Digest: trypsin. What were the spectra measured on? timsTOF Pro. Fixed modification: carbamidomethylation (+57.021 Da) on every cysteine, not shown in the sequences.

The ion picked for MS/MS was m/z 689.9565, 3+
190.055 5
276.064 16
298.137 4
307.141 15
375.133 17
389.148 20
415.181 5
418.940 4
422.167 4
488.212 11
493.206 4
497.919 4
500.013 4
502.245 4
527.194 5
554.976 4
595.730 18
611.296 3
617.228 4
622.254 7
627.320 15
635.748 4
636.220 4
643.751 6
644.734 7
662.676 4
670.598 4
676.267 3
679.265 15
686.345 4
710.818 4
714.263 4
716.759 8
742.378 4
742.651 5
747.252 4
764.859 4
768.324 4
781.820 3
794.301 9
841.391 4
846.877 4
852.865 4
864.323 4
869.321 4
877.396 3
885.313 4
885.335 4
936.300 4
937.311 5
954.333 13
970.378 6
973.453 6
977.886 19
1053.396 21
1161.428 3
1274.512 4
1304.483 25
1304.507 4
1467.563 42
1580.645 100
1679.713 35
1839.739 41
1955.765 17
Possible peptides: {"IDCVLYNHVCDGEADCK": "uncertain", "IDCVIYNHVCDGEADCK": "uncertain"}
Mass alone cannot separate the I and L versions.
Precursor neutral mass: 2066.848 Da
Peak identities, taking the likeliest candidate:
* 1580.645 = y13
* 1467.563 = y12
* 1839.739 = y15
* 1679.713 = y14
* 1053.396 = y9
* 389.148 = b3
* 977.886 = y16^2
* 595.730 = y10^2
* 375.133 = int DCV
* 276.064 = int DC
* 307.141 = y2
* 679.265 = y6
* 954.333 = y8
* 488.212 = b4
* 794.301 = y7
* 622.254 = y5
* 643.751 = y11-H2O^2
* 527.194 = y9^2
* 937.311 = y8-NH3
* 493.206 = y4
* 1304.507 = y11
* 422.167 = y3
* 936.300 = y8-H2O
* 781.820 = y13-H2O^2